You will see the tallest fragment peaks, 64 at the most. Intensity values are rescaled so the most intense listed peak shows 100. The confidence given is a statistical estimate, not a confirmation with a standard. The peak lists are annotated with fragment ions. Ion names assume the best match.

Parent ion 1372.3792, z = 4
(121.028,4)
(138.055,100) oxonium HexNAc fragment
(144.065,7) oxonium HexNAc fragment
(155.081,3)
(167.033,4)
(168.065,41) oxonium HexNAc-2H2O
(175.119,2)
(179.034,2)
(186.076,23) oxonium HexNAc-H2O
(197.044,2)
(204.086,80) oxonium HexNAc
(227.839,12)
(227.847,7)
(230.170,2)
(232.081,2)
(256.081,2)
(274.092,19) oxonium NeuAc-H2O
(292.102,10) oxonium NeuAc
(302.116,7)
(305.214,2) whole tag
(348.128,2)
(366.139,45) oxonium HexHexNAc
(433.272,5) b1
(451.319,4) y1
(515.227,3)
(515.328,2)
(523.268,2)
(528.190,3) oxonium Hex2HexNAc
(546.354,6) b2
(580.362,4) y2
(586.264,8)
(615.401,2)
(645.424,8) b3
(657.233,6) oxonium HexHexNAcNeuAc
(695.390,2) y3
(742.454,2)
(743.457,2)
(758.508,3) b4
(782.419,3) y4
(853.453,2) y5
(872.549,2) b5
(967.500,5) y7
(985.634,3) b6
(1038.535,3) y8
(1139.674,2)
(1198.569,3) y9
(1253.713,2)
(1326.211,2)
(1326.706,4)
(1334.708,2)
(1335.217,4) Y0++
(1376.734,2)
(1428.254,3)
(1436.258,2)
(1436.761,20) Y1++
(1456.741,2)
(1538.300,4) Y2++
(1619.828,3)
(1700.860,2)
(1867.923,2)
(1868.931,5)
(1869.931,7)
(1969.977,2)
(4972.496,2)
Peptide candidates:
* [TMTpro]-QLVLNLTGNTLC[Carbamidomethyl]AGGASDEK[TMTpro] with an N-glycan of about 2815 Da, composition not settled, taking the precursor as the M+2 isotope peak	high, 90%
Observed mass: 5485.488 Da

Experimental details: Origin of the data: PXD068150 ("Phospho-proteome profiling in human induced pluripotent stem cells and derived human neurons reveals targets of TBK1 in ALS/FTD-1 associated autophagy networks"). Sample: Homo sapiens. The sample: method: TMTpro 18-plex, Orbitrap HCD MS2. The protease used was trypsin. Precursors were fragmented using HCD.